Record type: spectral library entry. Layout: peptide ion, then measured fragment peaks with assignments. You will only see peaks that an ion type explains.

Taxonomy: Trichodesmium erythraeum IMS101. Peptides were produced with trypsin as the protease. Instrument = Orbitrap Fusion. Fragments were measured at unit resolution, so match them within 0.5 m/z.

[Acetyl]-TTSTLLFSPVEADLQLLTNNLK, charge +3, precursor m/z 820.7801
147.09 8 y1
227.06 15 b2-H2O
314.06 16 b3-H2O
357.20 7 y3-NH3
374.26 7 y3
415.12 100 b4-H2O
416.17 14 b4-H2O M+1
488.27 15 y4
528.22 45 b5-H2O
529.27 20 b5-H2O M+1
546.25 25 b5
589.27 54 y5
590.31 17 y5 M+1
659.29 10 b6
684.38 10 y6-H2O
685.33 12 y6-NH3
702.37 36 y6
815.44 21 y7
816.47 9 y7 M+1
943.47 15 y8
1056.63 16 y9
1057.60 11 y9 M+1
1171.64 7 y10
1242.62 28 y11
1243.62 9 y11 M+1
1371.74 11 y12
Estimated probability: 99%

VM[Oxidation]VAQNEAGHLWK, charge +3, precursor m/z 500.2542
129.13 65 y1-H2O
147.05 46 y1
159.10 31 immonium W
219.12 70 a2
247.16 78 b2
318.14 36 a3
333.17 100 y2
346.15 73 b3
417.15 58 b4
446.25 71 y3
565.27 34 y4-H2O
577.25 31 y10^2+
583.31 38 y4
627.26 30 y11^2+
640.28 70 y5
711.34 90 y6
712.36 41 y6 M+1
954.46 60 y8
Estimated probability: 99%

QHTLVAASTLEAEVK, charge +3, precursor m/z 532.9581
246.18 49 y2
350.10 40 b3-NH3
357.17 31 y3-H2O
367.19 22 b3
446.21 64 y4
447.26 22 y4 M+1
462.17 31 b4-H2O
480.21 27 b4
561.27 45 b5-H2O
567.29 23 b11-H2O^2+
575.29 100 y5
579.30 56 b5
632.29 43 b6-H2O
650.30 52 b6
651.24 20 b6 M+1
688.30 71 y6
689.35 28 y6 M+1
703.34 23 b7-H2O
721.36 23 b7
789.43 39 y7
876.42 30 y8
Estimated probability: 99%

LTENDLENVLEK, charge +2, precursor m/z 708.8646
147.12 53 y1
187.16 100 a2
197.12 46 b2-H2O
215.08 73 b2
276.14 54 y2
326.17 66 b3-H2O
344.15 30 b3
389.20 80 y3
441.21 37 b4-NH3
488.16 37 y4
573.36 34 b5
602.34 99 y5
603.25 31 y5 M+1
731.37 99 y6
732.33 62 y6 M+1
844.38 59 y7
959.48 72 y8
1073.51 78 y9
1074.43 36 y9 M+1
1202.55 52 y10
1203.54 29 y10 M+1
1303.55 28 y11
Estimated probability: 99%